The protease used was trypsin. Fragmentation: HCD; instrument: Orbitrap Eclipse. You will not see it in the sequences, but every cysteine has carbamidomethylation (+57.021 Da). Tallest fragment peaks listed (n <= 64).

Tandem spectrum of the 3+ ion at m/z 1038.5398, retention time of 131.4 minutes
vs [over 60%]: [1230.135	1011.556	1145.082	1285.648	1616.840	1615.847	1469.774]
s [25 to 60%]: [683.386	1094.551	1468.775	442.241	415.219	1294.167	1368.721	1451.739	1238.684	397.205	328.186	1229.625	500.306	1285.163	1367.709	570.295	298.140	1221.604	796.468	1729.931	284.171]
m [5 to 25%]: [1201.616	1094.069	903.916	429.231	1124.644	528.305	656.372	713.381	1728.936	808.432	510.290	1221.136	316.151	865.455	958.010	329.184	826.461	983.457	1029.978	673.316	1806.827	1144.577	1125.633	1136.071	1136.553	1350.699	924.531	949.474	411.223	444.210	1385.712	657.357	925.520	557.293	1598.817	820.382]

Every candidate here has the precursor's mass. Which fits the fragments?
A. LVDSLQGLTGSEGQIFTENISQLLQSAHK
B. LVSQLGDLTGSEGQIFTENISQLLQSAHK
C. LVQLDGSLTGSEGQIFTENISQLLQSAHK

A
b and y ions with a match: 24 for A, 19 for B and 19 for C.

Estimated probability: 99%
Peak assignments: 1011.556 = y9, 1616.840 = y14 isotope, 1615.847 = y14, 1469.774 = y13 isotope, 683.386 = y6, 1468.775 = y13, 442.241 = y4, 415.219 = b4, 1368.721 = y12 isotope, 1451.739 = y13-17, 1238.684 = y11, 397.205 = b4-18, 328.186 = b3, 1229.625 = y23(2+), 500.306 = a5, 1285.163 = y24-17(2+), 1367.709 = y12, 570.295 = y5, 298.140 = int. DSL-18, 796.468 = y7, 1729.931 = y15 isotope, 284.171 = y2, 1094.069 = y20(2+), 1124.644 = y10, 528.305 = b5, 656.372 = b6, 713.381 = b7, 1728.936 = y15, 808.432 = y14(2+), 510.290 = b5-18, 1221.136 = y23-17(2+), 316.151 = int. DSL, 329.184 = int. SLQ, 826.461 = b8, 1144.577 = y21(2+), 1136.071 = y21-17(2+), 1350.699 = y12-17, 924.531 = y8, 444.210 = int. DSLQ, 1385.712 = b14, 1598.817 = y14-17